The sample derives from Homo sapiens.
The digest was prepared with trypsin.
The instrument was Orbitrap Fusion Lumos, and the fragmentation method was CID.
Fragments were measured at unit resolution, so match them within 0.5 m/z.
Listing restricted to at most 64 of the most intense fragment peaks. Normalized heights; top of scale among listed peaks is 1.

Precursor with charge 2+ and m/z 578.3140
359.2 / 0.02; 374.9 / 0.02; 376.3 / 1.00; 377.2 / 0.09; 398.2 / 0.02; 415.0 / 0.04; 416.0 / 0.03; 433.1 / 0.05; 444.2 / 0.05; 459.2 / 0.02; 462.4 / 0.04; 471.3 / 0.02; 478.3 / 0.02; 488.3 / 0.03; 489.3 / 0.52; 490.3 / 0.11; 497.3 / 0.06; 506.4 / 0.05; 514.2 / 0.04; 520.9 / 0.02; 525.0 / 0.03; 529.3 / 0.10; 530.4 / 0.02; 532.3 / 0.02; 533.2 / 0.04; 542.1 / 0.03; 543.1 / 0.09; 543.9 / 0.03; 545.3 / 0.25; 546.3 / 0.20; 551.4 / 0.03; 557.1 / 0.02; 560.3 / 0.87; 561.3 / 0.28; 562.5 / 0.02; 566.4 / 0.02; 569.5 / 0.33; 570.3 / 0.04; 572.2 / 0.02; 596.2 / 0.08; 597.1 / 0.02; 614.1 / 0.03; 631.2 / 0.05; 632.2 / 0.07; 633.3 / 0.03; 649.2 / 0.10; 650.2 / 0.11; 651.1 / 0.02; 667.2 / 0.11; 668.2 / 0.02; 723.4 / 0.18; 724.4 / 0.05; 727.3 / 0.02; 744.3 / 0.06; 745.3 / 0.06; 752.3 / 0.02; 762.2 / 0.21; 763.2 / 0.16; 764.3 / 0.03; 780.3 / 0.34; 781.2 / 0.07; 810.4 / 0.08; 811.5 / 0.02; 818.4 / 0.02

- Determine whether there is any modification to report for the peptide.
  Yes, record a TMT 6/10/11-plex tag on K9.

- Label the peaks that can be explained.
  376.3 [y1]; 489.3 [y2]; 560.3 [y3]; 723.4 [y4]; 810.4 [y5]; 433.1 [b5]; 596.2 [b6]; 667.2 [b7]; 780.3 [b8]; 649.2 [b7-H2O]; 650.2 [b7-NH3]; 762.2 [b8-H2O]; 569.5 [precursor-H2O(2+)]; 377.2 [y1+i]; 490.3 [y2+i]; 561.3 [y3+i]; 597.1 [b6+i]; 651.1 [b7-NH3+i]; 668.2 [b7+i]; 724.4 [y4+i]; 781.2 [b8+i]; 811.5 [y5+i]

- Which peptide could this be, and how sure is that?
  {"GSSNSYAIK[TMT6plex]": "99%"}

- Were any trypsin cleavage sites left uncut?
  It has none.

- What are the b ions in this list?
  b5, b6, b7 and b8.